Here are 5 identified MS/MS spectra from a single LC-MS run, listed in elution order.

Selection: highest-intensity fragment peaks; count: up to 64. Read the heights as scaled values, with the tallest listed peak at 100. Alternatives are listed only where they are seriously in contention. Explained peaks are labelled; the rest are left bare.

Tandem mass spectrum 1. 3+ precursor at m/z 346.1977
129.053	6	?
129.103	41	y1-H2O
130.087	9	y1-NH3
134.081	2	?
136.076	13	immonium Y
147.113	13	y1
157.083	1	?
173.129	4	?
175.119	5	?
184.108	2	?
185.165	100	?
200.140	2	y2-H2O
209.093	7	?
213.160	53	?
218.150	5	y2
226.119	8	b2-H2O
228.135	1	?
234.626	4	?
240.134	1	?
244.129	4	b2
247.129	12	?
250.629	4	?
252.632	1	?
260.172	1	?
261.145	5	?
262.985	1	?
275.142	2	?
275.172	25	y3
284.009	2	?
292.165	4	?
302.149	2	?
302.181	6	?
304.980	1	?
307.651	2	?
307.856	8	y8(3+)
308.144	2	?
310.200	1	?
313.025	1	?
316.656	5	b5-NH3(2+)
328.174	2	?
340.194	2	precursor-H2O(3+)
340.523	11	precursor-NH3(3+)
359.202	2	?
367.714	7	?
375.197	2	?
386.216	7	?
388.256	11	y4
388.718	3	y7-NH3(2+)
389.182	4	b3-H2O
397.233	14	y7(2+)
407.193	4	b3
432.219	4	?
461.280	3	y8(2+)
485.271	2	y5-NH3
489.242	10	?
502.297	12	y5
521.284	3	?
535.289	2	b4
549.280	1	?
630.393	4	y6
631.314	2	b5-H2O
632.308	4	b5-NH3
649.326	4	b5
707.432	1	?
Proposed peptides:
1) DKYKNIGAK, very high, 99%
Monoisotopic mass: 1035.5713 Da | Precursor error: -0.0 ppm | Share of listed intensity explained: 44% | Protein: 60 kDa heat shock protein, mitochondrial (HSPD1, P10809) | Taxon: Homo sapiens

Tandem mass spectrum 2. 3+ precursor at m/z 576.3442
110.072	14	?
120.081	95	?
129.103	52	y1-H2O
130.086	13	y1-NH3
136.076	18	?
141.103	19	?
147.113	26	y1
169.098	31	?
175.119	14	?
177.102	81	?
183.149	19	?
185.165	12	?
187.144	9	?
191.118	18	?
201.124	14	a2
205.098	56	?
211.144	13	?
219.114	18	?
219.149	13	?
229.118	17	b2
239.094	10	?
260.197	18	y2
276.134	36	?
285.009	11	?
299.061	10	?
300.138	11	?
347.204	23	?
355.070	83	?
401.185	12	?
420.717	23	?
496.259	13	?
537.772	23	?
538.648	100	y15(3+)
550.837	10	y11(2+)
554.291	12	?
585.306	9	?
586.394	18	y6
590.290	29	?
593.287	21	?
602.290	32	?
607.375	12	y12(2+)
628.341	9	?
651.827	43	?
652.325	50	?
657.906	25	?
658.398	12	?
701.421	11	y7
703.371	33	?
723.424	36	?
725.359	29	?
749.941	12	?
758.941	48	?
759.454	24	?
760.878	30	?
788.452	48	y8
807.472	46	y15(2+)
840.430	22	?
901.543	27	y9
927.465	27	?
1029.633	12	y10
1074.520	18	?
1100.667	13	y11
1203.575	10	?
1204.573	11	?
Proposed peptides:
1) LN(+0.98)ERLAKLSDGVAVLK, high, 90%
Monoisotopic mass: 1725.9989 Da | Precursor error: +6.9 ppm | Share of listed intensity explained: 26% | Protein: 60 kDa heat shock protein, mitochondrial (HSPD1, P10809) | Taxon: Homo sapiens

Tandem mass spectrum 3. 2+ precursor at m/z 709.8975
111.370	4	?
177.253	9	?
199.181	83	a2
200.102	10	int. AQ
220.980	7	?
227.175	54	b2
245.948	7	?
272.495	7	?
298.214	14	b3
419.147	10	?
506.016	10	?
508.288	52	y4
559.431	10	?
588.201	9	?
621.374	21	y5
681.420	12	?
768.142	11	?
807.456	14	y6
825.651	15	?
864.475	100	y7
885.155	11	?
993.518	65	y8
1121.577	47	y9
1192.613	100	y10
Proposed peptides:
1) ILAQQ(+0.98)GWLGLYR, very high, 99%
Monoisotopic mass: 1417.7718 Da | Precursor error: +6.1 ppm | Share of listed intensity explained: 82% | Protein: Mitochondrial carrier protein SCaMC-3L (SLC25A41, Q8N5S1) | Taxon: Homo sapiens

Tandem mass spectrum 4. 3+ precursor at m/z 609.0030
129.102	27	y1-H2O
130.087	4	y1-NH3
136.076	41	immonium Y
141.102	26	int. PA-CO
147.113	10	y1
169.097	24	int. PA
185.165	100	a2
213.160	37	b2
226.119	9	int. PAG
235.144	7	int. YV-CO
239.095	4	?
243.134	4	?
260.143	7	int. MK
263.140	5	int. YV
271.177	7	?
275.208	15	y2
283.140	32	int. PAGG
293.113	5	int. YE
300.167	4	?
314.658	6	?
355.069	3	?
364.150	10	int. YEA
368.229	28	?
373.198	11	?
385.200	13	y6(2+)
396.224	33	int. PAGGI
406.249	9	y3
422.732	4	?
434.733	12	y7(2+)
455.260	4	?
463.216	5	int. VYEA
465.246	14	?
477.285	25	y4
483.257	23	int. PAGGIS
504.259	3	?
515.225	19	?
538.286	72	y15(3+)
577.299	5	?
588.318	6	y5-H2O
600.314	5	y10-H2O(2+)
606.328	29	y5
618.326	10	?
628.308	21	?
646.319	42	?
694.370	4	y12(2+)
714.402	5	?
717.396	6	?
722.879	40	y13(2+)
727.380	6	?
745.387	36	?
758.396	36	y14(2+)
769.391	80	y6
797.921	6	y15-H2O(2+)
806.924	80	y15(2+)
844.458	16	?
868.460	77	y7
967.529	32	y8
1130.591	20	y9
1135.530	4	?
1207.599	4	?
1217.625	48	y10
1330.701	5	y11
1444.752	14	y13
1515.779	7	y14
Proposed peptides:
1) VLPAGGISYVVYEAMKK, very high, 99%
Monoisotopic mass: 1823.9855 Da | Precursor error: +0.9 ppm | Share of listed intensity explained: 80% | Protein: Mitochondrial carrier protein SCaMC-3L (SLC25A41, Q8N5S1) | Taxon: Homo sapiens

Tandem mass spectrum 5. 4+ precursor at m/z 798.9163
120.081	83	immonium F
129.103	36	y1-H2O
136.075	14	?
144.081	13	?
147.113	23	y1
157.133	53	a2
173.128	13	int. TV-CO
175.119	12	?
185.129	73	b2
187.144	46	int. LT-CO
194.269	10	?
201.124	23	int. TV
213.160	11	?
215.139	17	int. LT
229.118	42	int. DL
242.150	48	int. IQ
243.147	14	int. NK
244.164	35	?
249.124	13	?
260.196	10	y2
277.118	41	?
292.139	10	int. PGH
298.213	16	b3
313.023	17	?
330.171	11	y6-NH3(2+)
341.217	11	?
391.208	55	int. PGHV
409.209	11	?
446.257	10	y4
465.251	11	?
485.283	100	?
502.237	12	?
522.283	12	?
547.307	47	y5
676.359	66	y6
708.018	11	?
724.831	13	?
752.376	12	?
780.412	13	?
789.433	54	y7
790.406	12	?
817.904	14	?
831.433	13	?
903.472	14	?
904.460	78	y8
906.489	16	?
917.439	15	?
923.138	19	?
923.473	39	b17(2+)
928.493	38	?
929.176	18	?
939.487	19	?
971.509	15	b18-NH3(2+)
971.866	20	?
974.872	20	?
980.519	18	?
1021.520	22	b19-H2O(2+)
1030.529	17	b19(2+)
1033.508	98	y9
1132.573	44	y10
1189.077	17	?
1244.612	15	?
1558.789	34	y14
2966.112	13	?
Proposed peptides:
1) ALIQPGHVPEMANKFPDLTVEDLETDALK with an M+1 precursor, high, 90%
Monoisotopic mass: 3190.6220 Da | Share of listed intensity explained: 63% | Protein: Protein phosphatase Slingshot homolog 2 (SSH2, Q76I76) | Taxon: Homo sapiens

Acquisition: The origin of the sample is Homo sapiens. The proteins had been digested by trypsin. The spectra were recorded with HCD fragmentation.